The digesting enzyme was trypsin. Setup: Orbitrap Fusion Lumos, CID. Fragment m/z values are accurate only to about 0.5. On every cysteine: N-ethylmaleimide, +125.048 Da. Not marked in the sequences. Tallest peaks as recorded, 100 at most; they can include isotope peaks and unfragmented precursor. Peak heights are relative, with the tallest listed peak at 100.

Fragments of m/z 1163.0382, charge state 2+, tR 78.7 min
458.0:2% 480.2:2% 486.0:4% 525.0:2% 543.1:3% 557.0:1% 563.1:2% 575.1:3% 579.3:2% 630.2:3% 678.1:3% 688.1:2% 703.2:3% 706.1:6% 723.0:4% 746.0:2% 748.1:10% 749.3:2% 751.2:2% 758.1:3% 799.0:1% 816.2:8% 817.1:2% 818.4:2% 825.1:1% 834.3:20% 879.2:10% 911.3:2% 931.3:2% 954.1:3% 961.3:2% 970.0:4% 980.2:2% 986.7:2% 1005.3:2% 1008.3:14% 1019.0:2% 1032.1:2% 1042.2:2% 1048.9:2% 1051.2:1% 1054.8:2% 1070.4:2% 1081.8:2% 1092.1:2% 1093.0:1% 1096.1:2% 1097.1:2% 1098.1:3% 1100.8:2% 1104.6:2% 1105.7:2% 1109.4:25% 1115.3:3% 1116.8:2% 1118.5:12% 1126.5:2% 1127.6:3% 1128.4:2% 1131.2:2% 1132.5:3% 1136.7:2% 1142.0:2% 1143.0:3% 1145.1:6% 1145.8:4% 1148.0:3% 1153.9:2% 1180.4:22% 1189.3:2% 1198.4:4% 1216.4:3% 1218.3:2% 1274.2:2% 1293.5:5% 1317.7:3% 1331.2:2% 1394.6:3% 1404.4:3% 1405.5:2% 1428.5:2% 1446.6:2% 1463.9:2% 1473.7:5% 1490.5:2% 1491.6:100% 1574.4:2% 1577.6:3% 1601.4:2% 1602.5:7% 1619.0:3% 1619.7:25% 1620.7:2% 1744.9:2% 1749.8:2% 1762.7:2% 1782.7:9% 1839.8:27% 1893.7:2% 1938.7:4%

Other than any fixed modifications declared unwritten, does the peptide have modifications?
The answer is no.

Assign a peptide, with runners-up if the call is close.
1) MPSAVGYQPTLATEMGQMQER: high

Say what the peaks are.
{"563.1": "y4", "748.1": "y6", "879.2": "y7", "1008.3": "y8", "1109.4": "y9", "1180.4": "y10", "1293.5": "y11", "1394.6": "y12", "1491.6": "y13", "1619.7": "y14", "1782.7": "y15", "1839.8": "y16", "1938.7": "y17", "970.0": "y17++", "1048.9": "y19++", "486.0": "b5", "543.1": "b6", "706.1": "b7", "834.3": "b8", "1216.4": "b12", "1317.7": "b13", "1446.6": "b14", "1577.6": "b15", "1762.7": "b17", "1893.7": "b18", "1473.7": "y13-H2O", "688.1": "b7-H2O", "816.2": "b8-H2O", "1127.6": "b11-H2O", "1198.4": "b12-H2O", "1428.5": "b14-H2O", "678.1": "a7", "817.1": "b8-H2O M+1", "1620.7": "y14 M+1"}

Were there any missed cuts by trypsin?
No.

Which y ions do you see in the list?
y4, y6, y7, y8, y9, y10, y11, y12, y13, y14, y15, y16, y17 and y19.